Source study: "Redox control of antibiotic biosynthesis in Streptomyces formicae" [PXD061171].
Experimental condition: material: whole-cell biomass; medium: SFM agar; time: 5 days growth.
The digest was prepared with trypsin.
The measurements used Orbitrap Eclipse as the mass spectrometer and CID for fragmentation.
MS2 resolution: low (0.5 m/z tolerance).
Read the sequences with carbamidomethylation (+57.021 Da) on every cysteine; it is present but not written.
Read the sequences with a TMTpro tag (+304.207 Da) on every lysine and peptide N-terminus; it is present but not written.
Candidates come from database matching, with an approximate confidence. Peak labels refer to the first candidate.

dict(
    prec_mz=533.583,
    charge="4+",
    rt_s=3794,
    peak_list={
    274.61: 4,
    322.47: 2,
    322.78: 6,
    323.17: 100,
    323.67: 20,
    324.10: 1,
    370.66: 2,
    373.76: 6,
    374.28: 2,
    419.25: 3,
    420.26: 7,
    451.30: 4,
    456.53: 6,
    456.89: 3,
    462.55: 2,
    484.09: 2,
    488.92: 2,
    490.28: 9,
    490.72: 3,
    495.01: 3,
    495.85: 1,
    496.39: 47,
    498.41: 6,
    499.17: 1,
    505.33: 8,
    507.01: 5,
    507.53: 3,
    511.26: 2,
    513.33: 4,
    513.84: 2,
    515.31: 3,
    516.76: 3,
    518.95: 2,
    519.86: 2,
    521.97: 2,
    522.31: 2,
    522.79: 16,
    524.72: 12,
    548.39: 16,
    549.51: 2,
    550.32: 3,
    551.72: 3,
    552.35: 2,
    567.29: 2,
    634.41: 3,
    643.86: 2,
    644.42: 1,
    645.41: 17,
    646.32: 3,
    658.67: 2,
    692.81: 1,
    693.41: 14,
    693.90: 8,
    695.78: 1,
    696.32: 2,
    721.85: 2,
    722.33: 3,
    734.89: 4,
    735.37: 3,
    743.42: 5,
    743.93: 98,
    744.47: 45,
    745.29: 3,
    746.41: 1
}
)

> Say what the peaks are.
y1 451.30
y2 548.39
y3 645.41
y3^2 323.17
y7^2 515.31
b11^2 693.41
b12^2 743.93
y2 iso1 549.51
y3 iso1 646.32

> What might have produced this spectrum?
RLTTVVGAPSVTPPK (0.99)

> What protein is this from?
Neutral metalloproteinase (KY5_2644, A0A291Q7R8), residues 59 to 73.

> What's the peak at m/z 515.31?
The signal at m/z 515.31 corresponds to y7^2, namely the last 7 residues (PSVTPPK), charge 2+.